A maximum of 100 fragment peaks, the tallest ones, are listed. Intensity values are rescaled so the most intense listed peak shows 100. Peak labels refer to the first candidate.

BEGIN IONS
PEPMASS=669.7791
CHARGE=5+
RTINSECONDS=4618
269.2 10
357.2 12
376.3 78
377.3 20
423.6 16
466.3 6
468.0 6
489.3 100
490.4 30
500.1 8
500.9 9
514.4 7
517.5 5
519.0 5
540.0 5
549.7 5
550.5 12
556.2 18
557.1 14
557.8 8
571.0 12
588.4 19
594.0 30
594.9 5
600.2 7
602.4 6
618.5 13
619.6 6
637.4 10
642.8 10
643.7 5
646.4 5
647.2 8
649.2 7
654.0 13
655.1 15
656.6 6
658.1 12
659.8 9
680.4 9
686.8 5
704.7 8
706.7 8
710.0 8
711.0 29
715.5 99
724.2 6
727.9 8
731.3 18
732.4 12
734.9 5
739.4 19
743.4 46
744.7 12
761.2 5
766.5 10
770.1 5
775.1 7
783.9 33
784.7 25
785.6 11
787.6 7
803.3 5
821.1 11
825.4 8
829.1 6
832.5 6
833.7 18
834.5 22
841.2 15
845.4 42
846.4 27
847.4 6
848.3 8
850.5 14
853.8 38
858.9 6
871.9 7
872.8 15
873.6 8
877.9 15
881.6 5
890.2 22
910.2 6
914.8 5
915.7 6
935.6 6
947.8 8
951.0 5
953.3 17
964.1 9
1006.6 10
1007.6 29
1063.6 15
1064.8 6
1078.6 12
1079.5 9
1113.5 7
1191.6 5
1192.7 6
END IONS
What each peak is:
- y1 +K(+229.16), 376.3
- y2 +L, 489.3
- y3 +L, 602.4
- y5 +AN, 787.6
- y9++, 654.0
- y11++ +FL, 783.9
- b4, 618.5
- b5 +L, 731.3
- b6 +N, 845.4
- b9 +PGN, 1113.5
- b14++, 833.7
- b15++ +I, 890.2
- b10-H2O, 1192.7
- y1 isotope, 377.3
- y2 isotope, 490.4
- b4 isotope, 619.6
- b6 isotope, 846.4
Best hit: (+229.16)-ISTSLNPGNPVNNQIFLQEYVANLLK(+229.16), 0.90
Elemental formula: C146[13C]8H248N36[15N]2O44
Mass error: +1.4 ppm
Cleavages seen: 11 of 25
Order taken from the database: I1-S4, P7-N9, P10-Q14, F16-L17, Q18-V21, A22-N23

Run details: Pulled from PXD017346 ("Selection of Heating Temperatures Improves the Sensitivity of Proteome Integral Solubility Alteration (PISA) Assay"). The sample derives from Homo sapiens. Recorded for this sample: material: cell line lysate. The protease used was trypsin. Instrument = Orbitrap Fusion; fragmentation = CID. Expect fragment mass errors of up to 0.5 m/z.